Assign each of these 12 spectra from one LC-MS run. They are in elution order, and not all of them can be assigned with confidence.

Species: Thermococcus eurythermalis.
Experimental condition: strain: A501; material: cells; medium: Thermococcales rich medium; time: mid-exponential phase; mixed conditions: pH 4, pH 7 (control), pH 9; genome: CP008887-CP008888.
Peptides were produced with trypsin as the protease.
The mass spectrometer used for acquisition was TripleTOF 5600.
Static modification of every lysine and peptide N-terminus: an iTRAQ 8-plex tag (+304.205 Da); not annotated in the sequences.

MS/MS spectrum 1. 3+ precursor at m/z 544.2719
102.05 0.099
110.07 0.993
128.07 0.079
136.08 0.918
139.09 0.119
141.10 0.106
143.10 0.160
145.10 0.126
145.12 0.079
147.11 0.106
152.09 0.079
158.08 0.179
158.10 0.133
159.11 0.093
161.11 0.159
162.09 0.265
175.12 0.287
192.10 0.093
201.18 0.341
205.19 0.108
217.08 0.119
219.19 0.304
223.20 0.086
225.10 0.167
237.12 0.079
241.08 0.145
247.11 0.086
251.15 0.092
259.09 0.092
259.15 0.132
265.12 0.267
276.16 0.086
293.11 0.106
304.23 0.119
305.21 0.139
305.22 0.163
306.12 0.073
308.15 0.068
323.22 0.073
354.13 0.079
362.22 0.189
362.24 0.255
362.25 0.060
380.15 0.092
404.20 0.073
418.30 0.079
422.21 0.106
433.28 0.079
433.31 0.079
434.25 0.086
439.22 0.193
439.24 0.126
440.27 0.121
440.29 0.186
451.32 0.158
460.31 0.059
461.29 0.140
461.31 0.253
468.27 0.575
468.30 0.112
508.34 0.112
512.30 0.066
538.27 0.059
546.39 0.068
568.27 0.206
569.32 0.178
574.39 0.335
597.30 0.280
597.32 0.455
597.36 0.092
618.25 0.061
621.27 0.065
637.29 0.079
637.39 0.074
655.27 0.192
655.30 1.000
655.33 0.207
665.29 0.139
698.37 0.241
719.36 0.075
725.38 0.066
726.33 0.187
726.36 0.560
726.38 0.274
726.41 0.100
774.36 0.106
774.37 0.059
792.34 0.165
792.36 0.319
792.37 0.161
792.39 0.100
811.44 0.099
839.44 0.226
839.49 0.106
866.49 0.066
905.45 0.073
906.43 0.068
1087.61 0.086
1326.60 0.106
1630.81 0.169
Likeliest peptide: YEELHSEYTR
Assignment confidence: secure, 98%
Matched intensity: 51%; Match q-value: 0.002; Precursor neutral mass: 1629.794 Da
Peak assignments: 102.05: imm. E | 110.07: imm. H | 136.08: imm. Y | 158.10: y1-NH3 | 175.12: y1 | 217.08: internal-SE | 225.10: internal-HS | 237.12: internal-YT-CO | 241.08: internal-EE-H2O | 251.15: internal-LH | 259.09: internal-EE | 259.15: y2-NH3 | 265.12: internal-YT | 276.16: y2 | 293.11: internal-EY | 305.21: tag ion | 354.13: internal-HSE | 380.15: internal-SEY | 422.21: y3-NH3 | 439.24: y3 | 440.29: a1 | 468.27: b1 | 538.27: precursor-H2O+++ | 568.27: y4 | 569.32: a2 | 597.32: b2 | 637.29: y5-H2O | 655.30: y5 | 698.37: a3 | 726.36: b3 | 774.36: y6-H2O | 792.36: y6 | 811.44: a4 | 839.44: b4 | 905.45: y7 | 1630.81: precursor

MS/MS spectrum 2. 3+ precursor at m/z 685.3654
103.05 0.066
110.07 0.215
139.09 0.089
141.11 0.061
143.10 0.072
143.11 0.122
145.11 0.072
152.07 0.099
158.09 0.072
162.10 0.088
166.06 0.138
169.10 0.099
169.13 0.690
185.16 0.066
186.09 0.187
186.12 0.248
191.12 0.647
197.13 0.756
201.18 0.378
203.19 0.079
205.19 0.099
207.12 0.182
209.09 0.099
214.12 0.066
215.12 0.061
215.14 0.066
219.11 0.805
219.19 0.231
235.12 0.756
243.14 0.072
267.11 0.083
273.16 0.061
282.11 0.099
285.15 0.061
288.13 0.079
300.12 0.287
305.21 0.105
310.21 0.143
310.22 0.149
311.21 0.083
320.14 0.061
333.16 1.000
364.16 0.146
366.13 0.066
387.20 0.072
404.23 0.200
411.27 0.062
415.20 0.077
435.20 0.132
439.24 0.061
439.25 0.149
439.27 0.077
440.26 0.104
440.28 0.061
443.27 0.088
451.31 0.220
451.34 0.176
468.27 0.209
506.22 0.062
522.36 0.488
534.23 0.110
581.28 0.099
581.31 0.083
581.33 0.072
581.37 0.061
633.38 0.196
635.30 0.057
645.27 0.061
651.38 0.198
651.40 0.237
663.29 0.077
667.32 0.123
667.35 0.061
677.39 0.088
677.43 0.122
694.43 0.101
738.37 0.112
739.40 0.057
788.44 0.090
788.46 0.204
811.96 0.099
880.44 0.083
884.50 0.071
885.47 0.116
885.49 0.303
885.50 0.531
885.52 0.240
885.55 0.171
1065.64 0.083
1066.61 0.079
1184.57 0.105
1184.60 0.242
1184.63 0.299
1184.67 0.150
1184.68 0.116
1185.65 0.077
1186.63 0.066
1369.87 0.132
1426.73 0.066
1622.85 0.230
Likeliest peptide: none found
Precursor neutral mass: 2053.074 Da

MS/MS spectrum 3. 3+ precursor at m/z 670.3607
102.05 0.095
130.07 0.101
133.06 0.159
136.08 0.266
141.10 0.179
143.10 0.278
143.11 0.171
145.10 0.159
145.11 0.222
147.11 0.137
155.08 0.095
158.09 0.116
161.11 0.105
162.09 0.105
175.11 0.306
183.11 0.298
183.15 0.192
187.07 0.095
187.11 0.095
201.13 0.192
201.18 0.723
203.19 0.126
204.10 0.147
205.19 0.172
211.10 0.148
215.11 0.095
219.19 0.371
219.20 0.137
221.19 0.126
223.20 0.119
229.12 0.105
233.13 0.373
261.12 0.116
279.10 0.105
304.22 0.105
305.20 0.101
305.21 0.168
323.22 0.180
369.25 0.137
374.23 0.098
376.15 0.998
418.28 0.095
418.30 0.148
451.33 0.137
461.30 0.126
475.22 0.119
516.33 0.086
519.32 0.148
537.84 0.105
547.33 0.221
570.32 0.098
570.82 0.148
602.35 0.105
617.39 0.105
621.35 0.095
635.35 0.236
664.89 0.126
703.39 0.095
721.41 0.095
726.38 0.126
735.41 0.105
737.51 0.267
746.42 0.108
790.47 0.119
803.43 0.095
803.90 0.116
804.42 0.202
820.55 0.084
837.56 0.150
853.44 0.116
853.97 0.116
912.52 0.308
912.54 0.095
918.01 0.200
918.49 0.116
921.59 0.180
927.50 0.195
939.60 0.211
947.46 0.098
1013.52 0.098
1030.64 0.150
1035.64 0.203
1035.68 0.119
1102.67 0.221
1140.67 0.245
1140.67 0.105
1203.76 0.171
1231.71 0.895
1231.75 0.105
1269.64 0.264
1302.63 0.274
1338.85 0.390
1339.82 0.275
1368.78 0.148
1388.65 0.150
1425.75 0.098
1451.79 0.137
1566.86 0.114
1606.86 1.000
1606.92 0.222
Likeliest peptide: unidentified
Precursor neutral mass: 2008.060 Da

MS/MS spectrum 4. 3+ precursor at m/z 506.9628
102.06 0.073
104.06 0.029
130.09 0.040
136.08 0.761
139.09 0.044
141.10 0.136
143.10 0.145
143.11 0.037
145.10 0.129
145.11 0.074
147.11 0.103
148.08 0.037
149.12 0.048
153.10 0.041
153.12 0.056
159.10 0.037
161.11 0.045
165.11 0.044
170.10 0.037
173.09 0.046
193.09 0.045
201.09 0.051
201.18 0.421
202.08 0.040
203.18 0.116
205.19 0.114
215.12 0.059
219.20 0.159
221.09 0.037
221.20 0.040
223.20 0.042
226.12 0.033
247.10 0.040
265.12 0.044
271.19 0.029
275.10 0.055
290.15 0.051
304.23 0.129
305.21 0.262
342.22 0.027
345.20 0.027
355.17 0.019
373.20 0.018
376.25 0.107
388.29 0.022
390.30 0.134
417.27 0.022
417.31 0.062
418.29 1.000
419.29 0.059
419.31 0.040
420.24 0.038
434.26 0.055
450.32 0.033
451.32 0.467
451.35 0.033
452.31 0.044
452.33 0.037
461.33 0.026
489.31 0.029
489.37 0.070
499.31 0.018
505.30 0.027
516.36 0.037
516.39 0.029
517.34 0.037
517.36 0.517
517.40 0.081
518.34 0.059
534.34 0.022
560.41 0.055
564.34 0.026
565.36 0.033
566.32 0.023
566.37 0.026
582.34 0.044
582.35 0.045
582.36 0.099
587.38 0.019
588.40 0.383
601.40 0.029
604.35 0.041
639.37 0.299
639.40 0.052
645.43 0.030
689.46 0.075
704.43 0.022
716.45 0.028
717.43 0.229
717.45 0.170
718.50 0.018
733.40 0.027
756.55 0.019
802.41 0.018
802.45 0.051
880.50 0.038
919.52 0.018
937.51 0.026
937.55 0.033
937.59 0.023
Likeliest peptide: LVAEYGMK
Assignment confidence: probable, 95%
Matched intensity: 54%; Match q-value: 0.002; Precursor neutral mass: 1517.867 Da
Peak assignments: 102.06: imm. E | 104.06: imm. M | 136.08: imm. Y | 173.09: internal-AE-CO | 193.09: internal-YG-CO | 201.09: internal-AE | 221.09: internal-YG | 305.21: tag ion | 390.30: a1 | 418.29: b1 | 419.29: b1 13C | 451.32: y1 | 489.37: a2 | 517.36: b2 | 560.41: a3 | 564.34: y2-H2O | 582.36: y2 | 588.40: b3 | 639.37: y3 | 689.46: a4 | 717.45: b4 | 802.45: y4 | 880.50: b5 | 919.52: b6-H2O | 937.55: b6

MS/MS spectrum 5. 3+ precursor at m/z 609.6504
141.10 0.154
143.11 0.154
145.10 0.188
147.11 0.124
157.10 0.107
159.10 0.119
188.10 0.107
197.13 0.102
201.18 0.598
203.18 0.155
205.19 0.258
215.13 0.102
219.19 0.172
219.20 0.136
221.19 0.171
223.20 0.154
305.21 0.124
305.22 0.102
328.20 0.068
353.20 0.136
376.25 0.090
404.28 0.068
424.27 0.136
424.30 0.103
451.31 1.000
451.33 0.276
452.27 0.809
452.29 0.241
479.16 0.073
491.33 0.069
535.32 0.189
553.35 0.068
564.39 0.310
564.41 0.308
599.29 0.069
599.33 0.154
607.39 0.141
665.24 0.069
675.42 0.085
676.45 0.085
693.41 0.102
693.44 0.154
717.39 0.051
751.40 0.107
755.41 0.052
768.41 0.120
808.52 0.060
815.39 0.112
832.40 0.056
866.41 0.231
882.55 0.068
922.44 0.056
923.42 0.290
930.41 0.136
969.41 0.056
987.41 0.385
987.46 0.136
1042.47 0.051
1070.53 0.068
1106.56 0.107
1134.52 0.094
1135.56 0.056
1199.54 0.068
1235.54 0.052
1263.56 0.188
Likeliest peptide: FM(+15.99)TDDGFEIK
Assignment confidence: probable, 95%
Matched intensity: 37%; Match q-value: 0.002; Precursor neutral mass: 1825.929 Da
Peak assignments: 424.30: a1 | 451.31: y1 | 452.27: b1 | 535.32: b2-CH4SO | 564.41: y2 | 599.33: b2 | 675.42: y3-H2O | 693.44: y3 | 815.39: b4 | 866.41: b5-CH4SO | 930.41: b5 | 969.41: b6-H2O | 987.46: b6 | 1134.52: b7 | 1199.54: b8-CH4SO | 1235.54: a8 | 1263.56: b8

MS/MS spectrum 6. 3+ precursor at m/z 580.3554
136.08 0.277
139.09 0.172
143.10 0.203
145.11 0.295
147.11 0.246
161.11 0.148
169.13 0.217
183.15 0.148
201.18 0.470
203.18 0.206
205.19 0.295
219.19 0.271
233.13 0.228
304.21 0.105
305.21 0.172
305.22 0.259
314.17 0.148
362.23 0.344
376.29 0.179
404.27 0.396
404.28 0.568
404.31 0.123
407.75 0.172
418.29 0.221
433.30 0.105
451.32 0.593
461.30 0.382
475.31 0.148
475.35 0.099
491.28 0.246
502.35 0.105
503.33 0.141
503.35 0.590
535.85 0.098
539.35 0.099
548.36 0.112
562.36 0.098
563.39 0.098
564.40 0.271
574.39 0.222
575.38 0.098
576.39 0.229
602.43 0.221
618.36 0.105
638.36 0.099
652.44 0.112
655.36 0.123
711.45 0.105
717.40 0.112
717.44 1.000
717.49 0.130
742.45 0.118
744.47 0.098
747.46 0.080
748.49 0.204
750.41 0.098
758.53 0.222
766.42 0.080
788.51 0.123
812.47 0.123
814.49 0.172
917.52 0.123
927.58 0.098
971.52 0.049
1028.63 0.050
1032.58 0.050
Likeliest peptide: VVVDPITM(+15.99)LK
Assignment confidence: secure, 99%
Matched intensity: 36%; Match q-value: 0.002; Precursor neutral mass: 1738.044 Da
Peak assignments: 305.22: tag ion | 314.17: internal-VVD | 376.29: a1 | 404.28: b1 | 433.30: y1-H2O | 451.32: y1 | 475.35: a2 | 503.35: b2 | 564.40: y2 | 602.43: b3 | 711.45: y3 | 717.44: b4 | 748.49: y4-CH4SO | 812.47: y4 | 814.49: b5 | 927.58: b6 | 1028.63: b7

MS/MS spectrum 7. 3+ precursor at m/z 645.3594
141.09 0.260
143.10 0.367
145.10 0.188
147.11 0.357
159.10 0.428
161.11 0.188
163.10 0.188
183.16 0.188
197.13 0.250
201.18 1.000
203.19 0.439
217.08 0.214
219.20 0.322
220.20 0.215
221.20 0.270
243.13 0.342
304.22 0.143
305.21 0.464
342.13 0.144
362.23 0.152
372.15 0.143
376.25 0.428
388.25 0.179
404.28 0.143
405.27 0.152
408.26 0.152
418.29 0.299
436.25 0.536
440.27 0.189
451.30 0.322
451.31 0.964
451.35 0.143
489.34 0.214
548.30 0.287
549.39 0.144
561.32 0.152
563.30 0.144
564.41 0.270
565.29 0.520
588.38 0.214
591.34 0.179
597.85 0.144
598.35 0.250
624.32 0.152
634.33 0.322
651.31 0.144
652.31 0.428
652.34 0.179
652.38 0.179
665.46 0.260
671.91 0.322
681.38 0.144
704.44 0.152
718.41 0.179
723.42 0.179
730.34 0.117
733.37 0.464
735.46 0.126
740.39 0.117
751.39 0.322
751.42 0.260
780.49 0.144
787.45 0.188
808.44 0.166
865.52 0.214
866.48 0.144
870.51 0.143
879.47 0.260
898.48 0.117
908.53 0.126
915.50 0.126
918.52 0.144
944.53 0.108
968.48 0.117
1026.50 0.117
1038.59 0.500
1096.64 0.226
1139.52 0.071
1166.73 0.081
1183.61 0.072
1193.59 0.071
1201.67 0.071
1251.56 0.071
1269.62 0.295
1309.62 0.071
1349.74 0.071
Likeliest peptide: MESVFQNETIK
Assignment confidence: probable, 90%
Matched intensity: 27%; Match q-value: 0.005; Precursor neutral mass: 1933.056 Da
Peak assignments: 305.21: tag ion | 408.26: a1 | 436.25: b1 | 451.31: y1 | 564.41: y2 | 565.29: b2 | 624.32: a3 | 634.33: b3-H2O | 652.34: b3 | 665.46: y3 | 733.37: b4-H2O | 751.39: b4 | 898.48: b5 | 908.53: y5 | 1026.50: b6 | 1251.56: b8-H2O | 1269.62: b8

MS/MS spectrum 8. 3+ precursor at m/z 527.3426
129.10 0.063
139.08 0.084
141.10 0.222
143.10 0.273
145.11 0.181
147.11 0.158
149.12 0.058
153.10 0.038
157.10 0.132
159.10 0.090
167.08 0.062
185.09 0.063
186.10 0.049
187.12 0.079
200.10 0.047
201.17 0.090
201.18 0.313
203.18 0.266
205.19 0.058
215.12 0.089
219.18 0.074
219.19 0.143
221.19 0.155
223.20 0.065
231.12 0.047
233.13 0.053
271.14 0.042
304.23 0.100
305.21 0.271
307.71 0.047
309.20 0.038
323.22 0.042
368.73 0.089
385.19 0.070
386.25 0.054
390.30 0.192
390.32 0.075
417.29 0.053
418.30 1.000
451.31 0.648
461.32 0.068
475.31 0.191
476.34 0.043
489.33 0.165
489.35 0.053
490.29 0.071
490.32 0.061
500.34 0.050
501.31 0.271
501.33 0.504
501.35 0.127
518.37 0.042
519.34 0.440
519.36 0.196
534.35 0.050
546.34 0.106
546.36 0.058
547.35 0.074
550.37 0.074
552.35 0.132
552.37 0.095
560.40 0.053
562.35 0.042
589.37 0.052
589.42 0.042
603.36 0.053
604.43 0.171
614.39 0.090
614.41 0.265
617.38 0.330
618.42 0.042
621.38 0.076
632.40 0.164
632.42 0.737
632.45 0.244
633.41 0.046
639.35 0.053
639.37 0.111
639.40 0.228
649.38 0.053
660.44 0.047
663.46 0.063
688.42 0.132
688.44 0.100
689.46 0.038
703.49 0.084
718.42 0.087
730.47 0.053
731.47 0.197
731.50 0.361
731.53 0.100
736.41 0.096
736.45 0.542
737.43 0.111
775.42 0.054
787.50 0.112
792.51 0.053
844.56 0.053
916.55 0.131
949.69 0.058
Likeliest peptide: ITLVIPSTK
Assignment confidence: probable, 95%
Matched intensity: 42%; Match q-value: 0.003; Precursor neutral mass: 1579.006 Da
Peak assignments: 305.21: tag ion | 368.73: y4++ | 390.30: a1 | 418.30: b1 | 451.31: y1 | 501.33: b2-H2O | 519.34: b2 | 534.35: y2-H2O | 552.37: y2 | 604.43: a3 | 614.41: b3-H2O | 621.38: y3-H2O | 632.42: b3 | 639.40: y3 | 703.49: a4 | 718.42: y4-H2O | 731.50: b4 | 736.45: y4 | 844.56: b5

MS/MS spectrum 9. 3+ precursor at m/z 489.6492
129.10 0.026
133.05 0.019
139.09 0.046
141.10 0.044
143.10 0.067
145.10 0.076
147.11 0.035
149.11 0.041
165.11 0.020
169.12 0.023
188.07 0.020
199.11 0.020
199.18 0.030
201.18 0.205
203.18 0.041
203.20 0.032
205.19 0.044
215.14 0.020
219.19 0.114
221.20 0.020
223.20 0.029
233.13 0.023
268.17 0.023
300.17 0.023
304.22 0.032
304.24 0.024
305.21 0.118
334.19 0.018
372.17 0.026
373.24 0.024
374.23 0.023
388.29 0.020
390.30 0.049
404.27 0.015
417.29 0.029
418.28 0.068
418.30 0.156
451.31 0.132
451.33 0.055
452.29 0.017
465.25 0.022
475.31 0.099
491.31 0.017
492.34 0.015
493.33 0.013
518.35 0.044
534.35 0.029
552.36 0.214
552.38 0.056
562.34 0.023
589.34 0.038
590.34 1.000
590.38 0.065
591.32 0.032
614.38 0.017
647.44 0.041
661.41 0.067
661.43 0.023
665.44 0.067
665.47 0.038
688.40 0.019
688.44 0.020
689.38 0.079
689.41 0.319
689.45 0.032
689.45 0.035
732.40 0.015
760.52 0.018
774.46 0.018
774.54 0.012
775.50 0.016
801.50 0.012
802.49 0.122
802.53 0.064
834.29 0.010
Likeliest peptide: LGDVLLTK
Assignment confidence: probable, 90%
Matched intensity: 54%; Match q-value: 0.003; Precursor neutral mass: 1465.926 Da
Peak assignments: 268.17: y2-NH3++ | 305.21: tag ion | 390.30: a1 | 418.30: b1 | 451.31: y1 | 475.31: b2 | 534.35: y2-H2O | 552.36: y2 | 562.34: a3 | 590.34: b3 | 647.44: y3-H2O | 661.41: a4 | 665.44: y3 | 689.41: b4 | 760.52: y4-H2O | 802.49: b5

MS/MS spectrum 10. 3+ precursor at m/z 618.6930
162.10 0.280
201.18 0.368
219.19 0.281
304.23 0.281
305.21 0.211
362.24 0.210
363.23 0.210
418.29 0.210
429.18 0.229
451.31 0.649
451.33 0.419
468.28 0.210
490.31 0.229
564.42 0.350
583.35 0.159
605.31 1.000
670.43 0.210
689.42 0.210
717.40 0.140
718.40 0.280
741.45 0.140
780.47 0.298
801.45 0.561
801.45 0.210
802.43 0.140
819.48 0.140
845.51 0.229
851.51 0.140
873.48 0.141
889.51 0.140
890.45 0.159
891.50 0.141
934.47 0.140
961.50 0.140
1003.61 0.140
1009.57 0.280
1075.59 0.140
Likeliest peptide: GQDLTAIASELK
Assignment confidence: probable, 95%
Matched intensity: 45%; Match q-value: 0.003; Precursor neutral mass: 1853.057 Da
Peak assignments: 362.24: b1 | 451.33: y1 | 490.31: b2 | 564.42: y2 | 605.31: b3 | 718.40: b4 | 780.47: y4 | 801.45: b5-H2O | 802.43: b5-NH3 | 819.48: b5 | 851.51: y5 | 873.48: b6-NH3 | 890.45: b6 | 1003.61: b7

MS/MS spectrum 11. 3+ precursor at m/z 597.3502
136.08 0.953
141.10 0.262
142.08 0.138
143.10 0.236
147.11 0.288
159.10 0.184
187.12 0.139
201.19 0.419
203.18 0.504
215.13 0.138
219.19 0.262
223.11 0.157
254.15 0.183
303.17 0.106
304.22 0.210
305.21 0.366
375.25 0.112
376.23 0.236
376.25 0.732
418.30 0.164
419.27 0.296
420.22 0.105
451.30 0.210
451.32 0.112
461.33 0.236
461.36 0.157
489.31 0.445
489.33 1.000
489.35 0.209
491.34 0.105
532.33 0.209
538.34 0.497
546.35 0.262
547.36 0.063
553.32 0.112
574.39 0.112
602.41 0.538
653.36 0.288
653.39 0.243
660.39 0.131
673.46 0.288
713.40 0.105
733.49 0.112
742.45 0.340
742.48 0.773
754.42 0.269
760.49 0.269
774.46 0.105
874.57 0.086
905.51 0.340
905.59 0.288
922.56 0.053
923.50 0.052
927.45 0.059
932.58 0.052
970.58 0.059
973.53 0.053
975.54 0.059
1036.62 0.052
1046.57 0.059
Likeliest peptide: AILASYLTDSK
Assignment confidence: probable, 95%
Matched intensity: 46%; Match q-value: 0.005; Precursor neutral mass: 1789.029 Da
Peak assignments: 136.08: imm. Y | 305.21: tag ion | 376.25: b1 | 451.32: y1 | 461.33: a2 | 489.33: b2 | 538.34: y2 | 602.41: b3 | 653.39: y3 | 673.46: b4 | 742.48: b5-H2O | 754.42: y4 | 760.49: b5 | 905.51: b6-H2O | 1036.62: b7

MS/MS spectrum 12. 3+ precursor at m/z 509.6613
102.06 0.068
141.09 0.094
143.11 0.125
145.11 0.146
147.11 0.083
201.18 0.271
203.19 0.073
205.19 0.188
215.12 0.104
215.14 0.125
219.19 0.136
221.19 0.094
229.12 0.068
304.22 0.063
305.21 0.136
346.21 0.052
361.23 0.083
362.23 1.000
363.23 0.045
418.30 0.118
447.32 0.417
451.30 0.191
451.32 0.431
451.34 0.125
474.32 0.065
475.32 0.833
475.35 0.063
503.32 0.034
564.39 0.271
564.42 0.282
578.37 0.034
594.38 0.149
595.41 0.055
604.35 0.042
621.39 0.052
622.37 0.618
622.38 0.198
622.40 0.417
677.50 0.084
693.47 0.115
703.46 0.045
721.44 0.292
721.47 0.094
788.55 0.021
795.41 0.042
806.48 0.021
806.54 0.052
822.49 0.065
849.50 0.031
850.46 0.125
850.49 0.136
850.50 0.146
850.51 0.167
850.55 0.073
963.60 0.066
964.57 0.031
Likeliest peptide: unassigned
Precursor neutral mass: 1525.962 Da